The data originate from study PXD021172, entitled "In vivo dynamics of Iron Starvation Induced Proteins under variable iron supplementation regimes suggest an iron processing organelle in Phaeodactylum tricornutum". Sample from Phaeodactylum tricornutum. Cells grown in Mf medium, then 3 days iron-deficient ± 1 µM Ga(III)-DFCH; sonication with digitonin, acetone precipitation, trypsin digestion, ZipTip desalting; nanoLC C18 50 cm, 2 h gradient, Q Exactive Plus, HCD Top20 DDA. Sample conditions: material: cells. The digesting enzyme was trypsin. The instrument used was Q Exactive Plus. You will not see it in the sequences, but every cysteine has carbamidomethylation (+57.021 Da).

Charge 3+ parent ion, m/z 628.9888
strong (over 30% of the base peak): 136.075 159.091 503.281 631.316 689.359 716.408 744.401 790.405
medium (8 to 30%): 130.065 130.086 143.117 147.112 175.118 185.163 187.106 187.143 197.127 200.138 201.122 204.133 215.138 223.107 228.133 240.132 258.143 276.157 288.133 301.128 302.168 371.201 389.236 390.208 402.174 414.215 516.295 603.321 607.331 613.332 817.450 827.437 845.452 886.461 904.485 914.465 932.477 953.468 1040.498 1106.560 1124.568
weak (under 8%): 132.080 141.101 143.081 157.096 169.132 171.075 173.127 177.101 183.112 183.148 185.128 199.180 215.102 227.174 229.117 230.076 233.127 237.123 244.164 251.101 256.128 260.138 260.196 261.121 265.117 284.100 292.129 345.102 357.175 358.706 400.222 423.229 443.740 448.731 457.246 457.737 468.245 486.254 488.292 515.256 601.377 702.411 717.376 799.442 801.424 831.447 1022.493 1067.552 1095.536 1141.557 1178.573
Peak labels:
ion	m/z
y1+	147.11
y2+	276.16
y3+	389.24
y4+	503.28
y5+	689.36
y6+	790.41
y7+	953.47
y8+	1040.50
y9+	1141.56
b2+	215.10
b3+	371.20
b5+	631.32
b6+	744.40
b7+	845.45
b7++	423.23
b8+	932.48
b9+	1095.54
y1-NH3+	130.09
y2-H2O+	258.14
y4-NH3+	486.25
y8-H2O+	1022.49
b3-H2O++	177.10
b7-H2O+	827.44
b8-H2O+	914.47
b8-H2O++	457.74
b10-H2O+	1178.57
a2+	187.11
a5+	603.32
a6+	716.41
a7+	817.45
a8+	904.49
a9+	1067.55
int LT-CO	187.14
int LT-H2O	197.13
int NL-CO	200.14
int LT	215.14
int SY-CO	223.11
int NL	228.13
int PY-CO	233.13
int YT-CO	237.12
int SY	251.10
int TW-CO	260.14
int PY	261.12
int YT	265.12
int TW	288.13
int WN	301.13
int LTS	302.17
int NLE	357.18
int TWN	402.17
int WNL	414.22
int TWNL	515.26
imm. Y	136.08
imm. W	159.09
Peptide: DVRPYLTSYTWNLEK
P(correct): 99%
Molecular formula: C87H129N21O26 | Monoisotopic mass: 1883.9418 Da | Precursor mass error: +1.5 ppm | Matched intensity: 72% | Bonds covered: 12 of 14 | Source protein: Fungal lipase-type domain-containing protein (PHATR_43856, B5Y4J7) | Organism: Phaeodactylum tricornutum | Precursor neutral mass: 1883.945 Da | Stretches of unproven order: D1-V2, P4-Y5